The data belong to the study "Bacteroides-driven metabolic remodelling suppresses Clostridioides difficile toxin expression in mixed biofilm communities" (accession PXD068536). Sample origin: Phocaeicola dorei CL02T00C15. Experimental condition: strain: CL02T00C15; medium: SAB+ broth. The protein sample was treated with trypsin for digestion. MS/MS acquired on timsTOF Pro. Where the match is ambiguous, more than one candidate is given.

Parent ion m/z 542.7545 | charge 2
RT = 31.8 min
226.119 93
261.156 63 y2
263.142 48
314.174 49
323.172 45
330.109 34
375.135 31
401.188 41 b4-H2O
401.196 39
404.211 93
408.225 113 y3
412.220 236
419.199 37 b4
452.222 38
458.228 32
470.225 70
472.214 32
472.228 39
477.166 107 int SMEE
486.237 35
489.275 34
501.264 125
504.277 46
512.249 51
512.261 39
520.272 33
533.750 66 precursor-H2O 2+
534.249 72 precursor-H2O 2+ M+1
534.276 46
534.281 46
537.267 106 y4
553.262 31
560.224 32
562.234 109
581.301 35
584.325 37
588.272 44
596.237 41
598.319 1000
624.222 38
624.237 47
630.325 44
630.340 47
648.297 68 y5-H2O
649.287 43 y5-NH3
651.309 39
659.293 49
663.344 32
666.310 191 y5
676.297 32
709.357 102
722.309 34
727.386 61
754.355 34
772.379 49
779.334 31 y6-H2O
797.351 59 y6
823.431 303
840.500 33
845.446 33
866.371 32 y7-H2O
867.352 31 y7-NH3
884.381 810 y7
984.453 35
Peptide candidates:
1. TVSMEEFNK (0.99)
PTMs: none | Formula: C46H73N11O17S | Calculated mass: 1083.4907 Da | Backbone bonds with an ion: 6 of 8 | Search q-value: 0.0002 | Protein match: Trigger factor (tig, A0A5C6KD54) | Order taken from the database: T1-V2, N8-K9